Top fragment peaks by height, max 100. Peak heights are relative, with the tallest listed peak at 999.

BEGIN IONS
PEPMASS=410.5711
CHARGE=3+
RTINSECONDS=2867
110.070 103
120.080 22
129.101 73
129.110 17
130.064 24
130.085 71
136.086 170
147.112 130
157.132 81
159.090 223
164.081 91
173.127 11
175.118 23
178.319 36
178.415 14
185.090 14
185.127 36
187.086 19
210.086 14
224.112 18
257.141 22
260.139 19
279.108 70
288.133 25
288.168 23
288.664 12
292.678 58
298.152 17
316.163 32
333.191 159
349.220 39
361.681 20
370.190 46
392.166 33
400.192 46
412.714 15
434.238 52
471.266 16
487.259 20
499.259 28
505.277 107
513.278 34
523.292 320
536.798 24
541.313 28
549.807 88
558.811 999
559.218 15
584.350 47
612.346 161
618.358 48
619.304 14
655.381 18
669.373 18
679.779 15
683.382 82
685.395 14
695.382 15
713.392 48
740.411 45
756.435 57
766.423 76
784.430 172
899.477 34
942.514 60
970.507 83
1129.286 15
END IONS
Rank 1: IAGRDVLATWK, probability 0.99
PTMs: none | Chemical formula: C56H92N16O15 | Calculated mass: 1228.6928 Da | Mass error: -1.1 ppm | Intensity explained: 61% | Bond coverage: 8 of 10 | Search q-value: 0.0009
Matched peaks:
mz,ion
129.101,y1-H2O
130.085,y1-NH3
147.112,y1
157.132,a2
159.090,Imm-W
185.127,b2
257.141,b5²⁺
260.139,int TW-CO
288.133,int TW
316.163,y2-NH3
333.191,y2
400.192,int AGRD
434.238,y3
487.259,y4-H2O
505.277,y4
513.278,b5
523.292,y9²⁺
549.807,y10-H2O²⁺
558.811,y10²⁺
584.350,a6
612.346,b6
618.358,y5

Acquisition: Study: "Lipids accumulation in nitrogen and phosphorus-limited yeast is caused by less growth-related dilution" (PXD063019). The study covers Yarrowia lipolytica and Rhodotorula toruloides. Sample details: strain: IFO0880; material: cells; method: label-free data-dependent acquisition, Orbitrap Fusion Lumos. The digestion used trypsin. MS/MS fragmentation: HCD.